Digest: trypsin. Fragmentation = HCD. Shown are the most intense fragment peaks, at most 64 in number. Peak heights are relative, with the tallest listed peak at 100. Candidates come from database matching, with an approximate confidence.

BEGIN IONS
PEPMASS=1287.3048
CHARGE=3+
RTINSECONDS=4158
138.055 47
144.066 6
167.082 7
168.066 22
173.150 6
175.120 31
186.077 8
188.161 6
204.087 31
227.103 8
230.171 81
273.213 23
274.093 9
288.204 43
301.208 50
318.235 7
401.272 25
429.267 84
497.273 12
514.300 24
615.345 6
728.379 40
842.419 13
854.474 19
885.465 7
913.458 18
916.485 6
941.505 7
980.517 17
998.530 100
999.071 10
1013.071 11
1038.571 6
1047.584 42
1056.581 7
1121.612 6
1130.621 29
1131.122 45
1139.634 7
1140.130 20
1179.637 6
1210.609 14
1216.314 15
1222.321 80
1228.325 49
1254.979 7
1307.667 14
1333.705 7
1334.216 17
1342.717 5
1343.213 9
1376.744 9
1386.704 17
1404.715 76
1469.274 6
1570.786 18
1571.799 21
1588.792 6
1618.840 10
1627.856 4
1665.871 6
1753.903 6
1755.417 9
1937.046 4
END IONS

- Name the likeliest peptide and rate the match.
  [TMT6plex]-AQPSDNAPEK[TMT6plex]GNK[TMT6plex]S[Phospho]PS[Phospho]PPPDGSPAATPEIR (high)

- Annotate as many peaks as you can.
  175.120 (y1); 227.103 (internal PE); 230.171 (intact tag); 273.213 (a1); 288.204 (y2); 301.208 (b1); 401.272 (a2); 429.267 (b2); 497.273 (y4-NH3); 514.300 (y4); 615.345 (y5); 728.379 (b5); 842.419 (b6); 854.474 (y8); 885.465 (a7); 913.458 (b7); 941.505 (y9); 980.517 (y10-H2O); 998.530 (y10); 1013.071 (b13^2+); 1047.584 (b14-H3PO4^2+); 1210.609 (y12); 1307.667 (y13); 1386.704 (y14-H2O); 1404.715 (y14); 1570.786 (y16-H3PO4); 1571.799 (y16-H3PO4 iso1)

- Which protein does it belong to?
  Myc box-dependent-interacting protein 1 (Bin1, O08539), residues 283 to 312.

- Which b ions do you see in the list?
  b1, b2, b5, b6, b7 and b13.